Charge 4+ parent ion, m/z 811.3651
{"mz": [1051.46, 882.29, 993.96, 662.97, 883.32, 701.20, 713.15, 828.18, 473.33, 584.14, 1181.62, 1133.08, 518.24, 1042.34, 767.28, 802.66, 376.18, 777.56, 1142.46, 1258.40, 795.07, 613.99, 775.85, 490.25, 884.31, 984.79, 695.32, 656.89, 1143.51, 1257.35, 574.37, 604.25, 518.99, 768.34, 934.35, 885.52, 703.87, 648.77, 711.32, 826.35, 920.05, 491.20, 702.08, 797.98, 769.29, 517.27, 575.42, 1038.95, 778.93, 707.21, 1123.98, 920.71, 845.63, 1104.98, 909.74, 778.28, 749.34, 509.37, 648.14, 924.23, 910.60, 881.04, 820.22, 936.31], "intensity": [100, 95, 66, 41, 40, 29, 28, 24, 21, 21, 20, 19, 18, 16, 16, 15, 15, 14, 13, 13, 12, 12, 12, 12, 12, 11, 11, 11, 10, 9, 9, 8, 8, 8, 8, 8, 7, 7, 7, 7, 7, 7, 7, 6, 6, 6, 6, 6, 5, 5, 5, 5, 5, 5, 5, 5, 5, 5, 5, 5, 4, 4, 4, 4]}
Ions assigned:
376.18	y1
473.33	y2-18
518.24	y10^3
778.28	y4-17
993.96	y14-98^2
Possible peptides:
1. (+229.16)-K(+229.16)TLQDNQLC(+57.02)MEEAM(+15.99)NS(+79.97)S(+79.97)HDK(+229.16) - 0.65
2. (+229.16)-K(+229.16)T(+79.97)LQDNQLC(+57.02)M(+15.99)EEAMNSS(+79.97)HDK(+229.16) - 0.10
3. (+229.16)-K(+229.16)T(+79.97)LQDNQLC(+57.02)MEEAM(+15.99)NSS(+79.97)HDK(+229.16) - 0.10
The peaks do not settle the modification site.
Organism: Homo sapiens

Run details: Species of origin: Homo sapiens. Nuclear/cytosolic fractionation; LysC/trypsin digestion, TMT labelling and pooling, Fe-NTA phosphopeptide enrichment, high-pH reversed-phase fractionation (6 fractions); nanoLC on Accucore150 C18, Orbitrap Fusion Lumos, SPS-MS3 TMT. Sample details: strain: HEK293T; material: cells; extract: phosphopeptide enrichment (Fe-NTA); fraction: 3. Protease used: trypsin. Measured on Orbitrap Fusion Lumos (CID). The fragment scans are low resolution (about ±0.5 m/z).